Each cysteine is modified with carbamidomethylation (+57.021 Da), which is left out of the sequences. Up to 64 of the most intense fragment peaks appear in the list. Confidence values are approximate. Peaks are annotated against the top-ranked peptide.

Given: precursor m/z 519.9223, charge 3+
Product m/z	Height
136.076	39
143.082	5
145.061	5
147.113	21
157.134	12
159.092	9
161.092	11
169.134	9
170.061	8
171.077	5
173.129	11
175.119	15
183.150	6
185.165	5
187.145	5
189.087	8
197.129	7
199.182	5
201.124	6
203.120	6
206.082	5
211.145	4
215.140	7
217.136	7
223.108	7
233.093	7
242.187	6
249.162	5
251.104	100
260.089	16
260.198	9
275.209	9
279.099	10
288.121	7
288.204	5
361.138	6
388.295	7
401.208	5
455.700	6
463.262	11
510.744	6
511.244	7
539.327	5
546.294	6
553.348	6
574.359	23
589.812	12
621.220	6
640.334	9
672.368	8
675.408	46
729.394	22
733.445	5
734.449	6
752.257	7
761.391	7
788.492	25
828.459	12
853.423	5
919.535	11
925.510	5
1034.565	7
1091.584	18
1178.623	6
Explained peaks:
y_1	147.113
y_2	275.209
y_3	388.295
y_5	574.359
y_6	675.408
y_7	788.492
y_8	919.535
y_9	1034.565
y_10	1091.584
y_10++	546.294
y_11	1178.623
y_11++	589.812
y_12++	640.334
b_2	279.099
b_6-H2O	621.220
b_7-H2O	752.257
a_2	251.104
internal-SG	145.061
internal-TS-CO	161.092
internal-TS-H2O	171.077
internal-LT-CO	187.145
internal-TS	189.087
internal-LT-H2O	197.129
internal-LT	215.140
internal-LK	242.187
internal-SGD	260.089
internal-TGE	288.121
internal-TSGD	361.138
internal-LTGE	401.208
immonium Y	136.076
Putative peptide: DYTSGDMLTGELKK
Conf.: 0.99
Chemical formula: C66H108N16O25S; Theoretical neutral mass: 1556.7392 Da; Error: +3.7 ppm; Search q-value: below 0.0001; Protein: Tryptophan--tRNA ligase, cytoplasmic (WARS1, A0A6J2B040); Location: 424-437; Precursor neutral mass: 1556.745 Da

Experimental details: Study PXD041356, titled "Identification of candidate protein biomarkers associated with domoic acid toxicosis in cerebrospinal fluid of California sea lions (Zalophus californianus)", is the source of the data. The sample was taken from Zalophus californianus. Experimental condition: material: cerebrospinal fluid; setting: stranded animals in rehabilitation, collected post-mortem. The proteins were cleaved with trypsin. MS/MS acquired on Orbitrap Fusion Lumos.